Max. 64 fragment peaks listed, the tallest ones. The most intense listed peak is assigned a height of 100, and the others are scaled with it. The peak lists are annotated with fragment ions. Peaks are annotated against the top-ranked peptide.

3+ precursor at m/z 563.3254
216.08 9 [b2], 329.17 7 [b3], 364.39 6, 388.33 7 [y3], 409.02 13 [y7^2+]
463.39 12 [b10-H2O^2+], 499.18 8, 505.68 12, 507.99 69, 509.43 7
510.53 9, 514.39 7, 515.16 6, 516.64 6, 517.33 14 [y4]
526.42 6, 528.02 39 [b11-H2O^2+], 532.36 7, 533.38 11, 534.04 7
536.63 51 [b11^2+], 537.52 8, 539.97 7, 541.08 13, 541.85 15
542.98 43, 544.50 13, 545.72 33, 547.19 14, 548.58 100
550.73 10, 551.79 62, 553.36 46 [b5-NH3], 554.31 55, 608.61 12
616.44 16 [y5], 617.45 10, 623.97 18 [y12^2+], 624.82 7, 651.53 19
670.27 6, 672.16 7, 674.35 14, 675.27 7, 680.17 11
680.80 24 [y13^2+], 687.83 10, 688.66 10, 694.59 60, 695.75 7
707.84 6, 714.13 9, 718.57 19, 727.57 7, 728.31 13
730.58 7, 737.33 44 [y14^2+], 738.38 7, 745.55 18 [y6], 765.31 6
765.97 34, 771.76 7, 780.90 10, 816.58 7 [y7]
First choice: [Carbamidomethyl]-TGLIKGSGTAEVELKK
Est. probability: 0.75
Alternatives: none close

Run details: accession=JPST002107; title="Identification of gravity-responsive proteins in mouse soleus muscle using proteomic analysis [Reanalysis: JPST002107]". In terms of species, the sample is from Mus musculus. Proteins were subjected to digestion with trypsin. MS2 spectra: CID, acquired on LTQ Orbitrap Elite. Low-resolution MS/MS; allow 0.5 m/z on fragment masses.